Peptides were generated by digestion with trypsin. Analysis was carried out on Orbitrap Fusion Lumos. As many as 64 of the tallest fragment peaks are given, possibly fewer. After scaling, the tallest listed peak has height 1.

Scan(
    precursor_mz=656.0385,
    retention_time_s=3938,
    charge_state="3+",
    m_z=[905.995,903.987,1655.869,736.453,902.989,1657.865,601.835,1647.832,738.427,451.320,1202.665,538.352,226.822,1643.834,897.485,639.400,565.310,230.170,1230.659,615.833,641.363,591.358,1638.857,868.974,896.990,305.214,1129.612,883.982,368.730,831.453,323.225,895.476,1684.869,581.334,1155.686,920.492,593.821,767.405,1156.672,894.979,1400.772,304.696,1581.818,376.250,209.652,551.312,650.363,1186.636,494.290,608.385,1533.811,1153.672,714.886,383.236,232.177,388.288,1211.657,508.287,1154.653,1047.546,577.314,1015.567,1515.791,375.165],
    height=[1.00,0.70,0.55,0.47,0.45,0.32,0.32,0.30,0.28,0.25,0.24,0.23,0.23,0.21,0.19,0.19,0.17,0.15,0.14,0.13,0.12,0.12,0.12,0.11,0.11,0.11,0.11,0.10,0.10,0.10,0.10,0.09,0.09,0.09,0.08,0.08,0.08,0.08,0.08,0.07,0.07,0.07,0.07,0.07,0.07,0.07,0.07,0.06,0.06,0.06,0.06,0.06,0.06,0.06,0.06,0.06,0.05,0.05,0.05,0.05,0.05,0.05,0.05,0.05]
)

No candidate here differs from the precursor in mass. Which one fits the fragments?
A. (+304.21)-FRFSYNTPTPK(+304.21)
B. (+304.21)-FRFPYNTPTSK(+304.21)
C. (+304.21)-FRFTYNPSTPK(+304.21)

B fits best.

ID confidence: confident
Ion assignments: 736.453 -> y4, 738.427 -> b3-NH3, 451.320 -> y1, 1202.665 -> a7, 538.352 -> y2, 639.400 -> y3, 565.310 -> b6^2, 1230.659 -> b7, 615.833 -> b7^2, 591.358 -> b2-NH3, 305.214 -> tag ion, 1129.612 -> b6, 368.730 -> y4^2, 304.696 -> b2^2, 650.363 -> p-NH3^3, 608.385 -> b2, 714.886 -> b9^2, 1211.657 -> y8, 508.287 -> b5^2, 1015.567 -> b5, 1515.791 -> b10, 375.165 -> internal PYN